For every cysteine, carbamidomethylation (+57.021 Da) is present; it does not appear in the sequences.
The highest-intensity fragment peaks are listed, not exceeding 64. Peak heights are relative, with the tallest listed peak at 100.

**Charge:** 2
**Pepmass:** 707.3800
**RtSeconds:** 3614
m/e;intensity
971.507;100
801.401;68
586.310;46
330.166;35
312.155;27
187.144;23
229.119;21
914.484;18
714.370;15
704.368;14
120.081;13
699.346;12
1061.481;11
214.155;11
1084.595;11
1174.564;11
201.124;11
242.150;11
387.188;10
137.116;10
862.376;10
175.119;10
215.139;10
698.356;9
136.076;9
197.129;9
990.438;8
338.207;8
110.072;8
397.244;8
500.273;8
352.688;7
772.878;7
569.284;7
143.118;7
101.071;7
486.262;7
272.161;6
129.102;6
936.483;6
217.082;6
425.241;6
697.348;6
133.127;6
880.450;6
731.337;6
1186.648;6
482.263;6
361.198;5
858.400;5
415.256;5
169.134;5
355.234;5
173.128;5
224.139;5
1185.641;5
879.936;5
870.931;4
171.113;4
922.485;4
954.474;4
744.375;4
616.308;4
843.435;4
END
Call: LDTIGISQPQWR (99%)
Mass error: +3.0 ppm | Explained intensity: 66% | Protein match: Multifunctional protein CAD (CAD, P27708) | Location: 1055-1066 | Species: Homo sapiens | Measured neutral mass: 1412.745 Da | Order taken from the database: L1-D2, P9-Q10
Annotation:
175.119 → y1+
361.198 → y2+
586.310 → y4+
714.370 → y5+
801.401 → y6+
914.484 → y7+
971.507 → y8+
486.262 → y8++
1084.595 → y9+
1185.641 → y10+
229.119 → b2+
330.166 → b3+
500.273 → b5+
569.284 → y4-NH3+
697.348 → y5-NH3+
954.474 → y8-NH3+
312.155 → b3-H2O+
425.241 → b4-H2O+
482.263 → b5-H2O+
201.124 → a2+
143.118 → internal IG-CO
171.113 → internal IG
187.144 → internal TI-CO
197.129 → internal TI-H2O
215.139 → internal TI
217.082 → internal DT
272.161 → internal TIG
387.188 → internal DTIG
101.071 → imm. Q
1186.648 → y10+ M+1

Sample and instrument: The biological material was derived from Homo sapiens. Sample conditions: extract: whole proteome; method: triplex SILAC (light/medium/heavy), basic reversed-phase fractionation, Q Exactive; silac mix: light DMSO, medium lenalidomide 1 uM, heavy lenalidomide 10 uM; fraction: 10. Fragmentation was done with HCD.